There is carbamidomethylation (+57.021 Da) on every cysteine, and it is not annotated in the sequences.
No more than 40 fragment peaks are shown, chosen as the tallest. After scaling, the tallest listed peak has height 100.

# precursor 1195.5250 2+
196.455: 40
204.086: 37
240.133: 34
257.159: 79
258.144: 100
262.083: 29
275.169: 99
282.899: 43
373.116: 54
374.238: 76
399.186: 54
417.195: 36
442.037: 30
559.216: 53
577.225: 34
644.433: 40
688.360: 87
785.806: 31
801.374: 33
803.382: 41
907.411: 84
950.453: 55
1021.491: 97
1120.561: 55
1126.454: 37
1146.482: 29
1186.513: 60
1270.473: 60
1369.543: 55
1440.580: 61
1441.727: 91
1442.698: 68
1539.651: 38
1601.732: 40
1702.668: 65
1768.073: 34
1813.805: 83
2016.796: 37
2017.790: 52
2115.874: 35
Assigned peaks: y2-H2O (257.16), y2-NH3 (258.14), int TC (262.08), y2 (275.17), int CPD (373.12), y3 (374.24), b4-H2O (399.19), b4 (417.20), b5-H2O (559.22), b5 (577.23), y6 (688.36), y14++ (801.37), y7 (803.38), y16++ (907.41), y8 (950.45), y9 (1021.49), y10 (1120.56), precursor-H2O++ (1186.51), b11 (1270.47), b12 (1369.54), b13 (1440.58), y14 (1601.73), b15 (1702.67), y16 (1813.81), b18 (2016.80), b18 13C (2017.79), b19 (2115.87)
Assignment: VSETCPDCPSHVAFDNAEVQK, probability 99%
Mods: only the fixed ones
Theoretical neutral mass: 2389.0315 Da
Error: +1.7 ppm
Intensity explained: 74%
Measured neutral mass: 2389.035 Da

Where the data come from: Sample species: Sparus aurata. Experimental condition: material: skin mucus; treatment: hypoxia. The proteins underwent trypsin digestion. Data were collected on Q Exactive.